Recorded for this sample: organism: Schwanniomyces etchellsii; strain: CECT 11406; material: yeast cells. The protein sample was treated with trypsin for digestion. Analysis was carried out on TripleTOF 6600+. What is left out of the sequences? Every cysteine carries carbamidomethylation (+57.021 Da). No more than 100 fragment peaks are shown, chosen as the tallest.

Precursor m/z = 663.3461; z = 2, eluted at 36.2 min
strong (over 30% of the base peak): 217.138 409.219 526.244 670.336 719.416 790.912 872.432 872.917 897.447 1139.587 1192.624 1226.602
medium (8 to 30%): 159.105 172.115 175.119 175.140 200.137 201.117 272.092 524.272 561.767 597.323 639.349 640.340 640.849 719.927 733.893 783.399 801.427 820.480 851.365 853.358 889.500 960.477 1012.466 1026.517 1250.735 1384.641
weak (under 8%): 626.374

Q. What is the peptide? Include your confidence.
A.
#1 VSLENLFNSFR: high, 99%

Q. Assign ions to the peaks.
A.
m/z 175.119: y1
m/z 409.219: y3
m/z 670.336: y5
m/z 783.399: y6
m/z 897.447: y7
m/z 1026.517: y8
m/z 1139.587: y9
m/z 1226.602: y10
m/z 526.244: b5-17

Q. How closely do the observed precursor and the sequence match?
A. Expected m/z 663.3461; deviation +0.1 ppm.

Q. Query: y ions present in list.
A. y1, y3, y5, y6, y7, y8, y9 and y10.